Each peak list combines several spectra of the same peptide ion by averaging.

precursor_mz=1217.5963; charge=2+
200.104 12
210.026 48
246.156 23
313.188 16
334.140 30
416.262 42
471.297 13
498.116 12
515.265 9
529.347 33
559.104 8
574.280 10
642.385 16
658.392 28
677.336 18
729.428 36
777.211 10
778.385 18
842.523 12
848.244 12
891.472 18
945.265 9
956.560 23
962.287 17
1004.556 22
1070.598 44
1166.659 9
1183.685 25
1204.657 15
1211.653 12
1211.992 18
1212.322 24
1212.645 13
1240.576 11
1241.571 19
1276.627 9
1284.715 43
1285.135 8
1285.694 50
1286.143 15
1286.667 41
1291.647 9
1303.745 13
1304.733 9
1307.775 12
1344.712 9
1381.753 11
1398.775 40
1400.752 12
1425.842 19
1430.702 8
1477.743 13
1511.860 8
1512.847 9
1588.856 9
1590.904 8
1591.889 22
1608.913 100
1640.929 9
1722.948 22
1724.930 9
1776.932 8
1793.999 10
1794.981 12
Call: AFDM(ox)C(cam)ANPLNTLNNLAELGIAR (99%)
Elemental formula: C103H168N30O34S2
Intensity explained: 48%
Cleavages seen: 16 of 21
Peaks accounted for:
246.156 → y2
334.140 → b3
416.262 → y4
529.347 → y5
658.392 → y6
729.428 → y7
842.523 → y8
956.560 → y9
1070.598 → y10
1166.659 → y11-NH3
1183.685 → y11
1284.715 → y12
1381.753 → y13-NH3
1398.775 → y13
1511.860 → y14
1512.847 → y14 isotope
1590.904 → y15-H2O
1591.889 → y15-NH3
1608.913 → y15
1722.948 → y16
1793.999 → y17
1794.981 → y17 isotope

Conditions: The biological source of the sample is Escherichia coli. Fragmentation = HCD.